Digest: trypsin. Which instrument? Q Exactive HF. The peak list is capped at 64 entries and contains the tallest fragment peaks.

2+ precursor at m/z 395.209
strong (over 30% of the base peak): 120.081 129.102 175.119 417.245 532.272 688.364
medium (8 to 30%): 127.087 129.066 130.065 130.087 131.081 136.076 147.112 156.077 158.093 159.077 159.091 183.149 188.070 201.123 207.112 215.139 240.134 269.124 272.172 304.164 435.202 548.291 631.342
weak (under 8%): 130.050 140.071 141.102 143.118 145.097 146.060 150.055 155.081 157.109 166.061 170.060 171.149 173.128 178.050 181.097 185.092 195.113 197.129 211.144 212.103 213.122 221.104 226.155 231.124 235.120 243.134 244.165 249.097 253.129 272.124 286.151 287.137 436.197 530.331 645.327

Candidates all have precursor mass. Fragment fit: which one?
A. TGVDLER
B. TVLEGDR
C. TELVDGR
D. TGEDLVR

A: TGVDLER. Count the b and y ions that match: 7 for A, 3 for B, 2 for C and 4 for D.

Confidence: 0.99
Interpreted peaks: 175.119 y1, 417.245 y3, 532.272 y4, 688.364 y6, 159.077 b2, 131.081 a2, 631.342 y5, 304.164 y2, 158.093 y1-NH3, 240.134 b3-H2O, 287.137 y2-NH3, 272.124 internal-GVD, 157.109 y1-H2O, 286.151 y2-H2O